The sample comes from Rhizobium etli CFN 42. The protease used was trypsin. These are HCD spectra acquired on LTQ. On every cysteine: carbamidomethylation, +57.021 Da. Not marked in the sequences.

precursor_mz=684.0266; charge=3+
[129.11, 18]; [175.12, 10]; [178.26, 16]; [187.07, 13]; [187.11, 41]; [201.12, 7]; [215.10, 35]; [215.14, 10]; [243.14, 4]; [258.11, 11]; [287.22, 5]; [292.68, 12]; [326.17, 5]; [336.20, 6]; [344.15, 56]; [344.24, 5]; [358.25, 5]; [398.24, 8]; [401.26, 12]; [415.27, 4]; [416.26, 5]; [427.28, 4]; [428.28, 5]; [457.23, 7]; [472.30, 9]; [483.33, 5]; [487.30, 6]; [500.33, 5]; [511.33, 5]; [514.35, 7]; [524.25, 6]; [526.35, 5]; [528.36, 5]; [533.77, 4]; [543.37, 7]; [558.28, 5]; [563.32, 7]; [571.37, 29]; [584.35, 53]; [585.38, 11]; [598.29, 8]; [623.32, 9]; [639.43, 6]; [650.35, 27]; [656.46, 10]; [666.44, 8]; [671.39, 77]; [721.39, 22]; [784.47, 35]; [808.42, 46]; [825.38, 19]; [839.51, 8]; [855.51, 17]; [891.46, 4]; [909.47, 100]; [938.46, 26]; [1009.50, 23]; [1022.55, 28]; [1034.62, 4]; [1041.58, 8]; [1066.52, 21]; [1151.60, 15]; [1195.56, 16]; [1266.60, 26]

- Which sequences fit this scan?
  * DLSAHVSDIAGEAISPAGLAR	very high

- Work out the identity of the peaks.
  175.12 (y1); 416.26 (y4); 487.30 (y5); 584.35 (y6); 292.68 (y6 2+); 671.39 (y7); 336.20 (y7 2+); 784.47 (y8); 855.51 (y9); 1041.58 (y11); 524.25 (b5); 623.32 (b6); 825.38 (b8); 938.46 (b9); 1009.50 (b10); 1066.52 (b11); 533.77 (b11 2+); 1195.56 (b12); 598.29 (b12 2+); 1266.60 (b13); 201.12 (a2); 258.11 (AGE internal)
Likely also present: DVEITSASTTSVR [z=2] - 215.10 (b2); 344.15 (b3); 457.23 (b4); 558.28 (b5); 563.32 (y5); 650.35 (y6); 721.39 (y7); 808.42 (y8); 909.47 (y9); 1022.55 (y10); 1151.60 (y11)